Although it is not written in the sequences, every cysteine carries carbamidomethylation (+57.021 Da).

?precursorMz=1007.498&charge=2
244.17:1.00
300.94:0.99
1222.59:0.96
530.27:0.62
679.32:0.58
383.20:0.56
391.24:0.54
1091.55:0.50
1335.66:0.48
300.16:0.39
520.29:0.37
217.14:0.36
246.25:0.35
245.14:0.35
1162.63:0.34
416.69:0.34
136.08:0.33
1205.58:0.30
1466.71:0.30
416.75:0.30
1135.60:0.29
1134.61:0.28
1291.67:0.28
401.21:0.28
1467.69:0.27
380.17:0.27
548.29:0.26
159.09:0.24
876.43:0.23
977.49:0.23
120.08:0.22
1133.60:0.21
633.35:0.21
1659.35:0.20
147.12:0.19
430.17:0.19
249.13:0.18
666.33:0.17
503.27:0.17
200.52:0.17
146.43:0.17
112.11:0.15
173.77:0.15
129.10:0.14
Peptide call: DAITFMIMNTENIEFPK
Chance of being right: 99%
Bonds covered: 12 of 16
Organism: Carnobacterium maltaromaticum
Observed mass: 2012.981 Da
Order not fixed by the main ion series: D1-I3, E11-I13
Fragment assignments: 147.12 [y1+], 244.17 [y2+], 391.24 [y3+], 520.29 [y4+], 876.43 [y7+], 977.49 [y8+], 1091.55 [y9+], 1222.59 [y10+], 1335.66 [y11+], 1466.71 [y12+], 300.16 [b3+], 401.21 [b4+], 548.29 [b5+], 679.32 [b6+], 129.10 [y1-H2O+], 1205.58 [y10-NH3+], 383.20 [b4-H2O+], 530.27 [b5-H2O+], 217.14 [int MI-CO], 245.14 [int MI], 249.13 [int TF], 380.17 [int TFM], 120.08 [immonium F]

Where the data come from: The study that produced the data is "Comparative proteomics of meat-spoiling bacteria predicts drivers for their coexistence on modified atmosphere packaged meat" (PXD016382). The sample: material: bacterial cells; medium: meat simulation medium; time: exponential growth phase. The digesting enzyme was trypsin. The mass spectrometer used was Q Exactive HF-X, with HCD as the fragmentation method.